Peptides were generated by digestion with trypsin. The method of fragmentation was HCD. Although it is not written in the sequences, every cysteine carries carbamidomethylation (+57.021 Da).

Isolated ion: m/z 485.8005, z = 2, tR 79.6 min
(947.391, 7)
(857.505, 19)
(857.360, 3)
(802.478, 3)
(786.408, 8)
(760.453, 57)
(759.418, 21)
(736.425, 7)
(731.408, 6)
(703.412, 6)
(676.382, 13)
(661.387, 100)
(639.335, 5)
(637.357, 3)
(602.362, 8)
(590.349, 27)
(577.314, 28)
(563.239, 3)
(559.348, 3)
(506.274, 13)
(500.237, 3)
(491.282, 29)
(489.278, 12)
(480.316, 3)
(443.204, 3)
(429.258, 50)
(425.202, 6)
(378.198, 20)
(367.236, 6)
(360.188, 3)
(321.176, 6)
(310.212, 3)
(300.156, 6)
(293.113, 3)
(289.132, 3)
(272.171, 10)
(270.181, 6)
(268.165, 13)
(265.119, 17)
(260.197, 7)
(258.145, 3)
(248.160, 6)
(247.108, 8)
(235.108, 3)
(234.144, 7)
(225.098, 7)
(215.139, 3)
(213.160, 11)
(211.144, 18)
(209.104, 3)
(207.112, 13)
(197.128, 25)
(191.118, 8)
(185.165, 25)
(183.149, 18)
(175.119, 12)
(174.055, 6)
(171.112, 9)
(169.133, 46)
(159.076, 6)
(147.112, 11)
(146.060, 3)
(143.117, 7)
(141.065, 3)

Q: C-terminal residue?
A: Lysine, written K.

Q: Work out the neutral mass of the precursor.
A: Neutral mass = 2 × (m/z − 1.00728) = 969.586 Da.

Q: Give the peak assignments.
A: 143.117 -> int(VA-CO), 147.112 -> y1, 169.133 -> int(PV-CO), 171.112 -> int(VA), 183.149 -> a2, 185.165 -> int(VL-CO), 197.128 -> int(PV), 211.144 -> b2, 213.160 -> int(VL), 234.144 -> y2, 258.145 -> int(LGS), 268.165 -> int(PVA), 270.181 -> int(VAV), 310.212 -> b3, 321.176 -> y3, 360.188 -> y4-H2O, 367.236 -> int(PVAV), 378.198 -> y4, 429.258 -> y9^2, 480.316 -> b5, 491.282 -> y5, 590.349 -> y6, 661.387 -> y7, 760.453 -> y8, 857.505 -> y9

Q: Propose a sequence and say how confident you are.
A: LPVAVLGSSK
Match confidence: secure

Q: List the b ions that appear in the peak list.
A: b2, b3 and b5.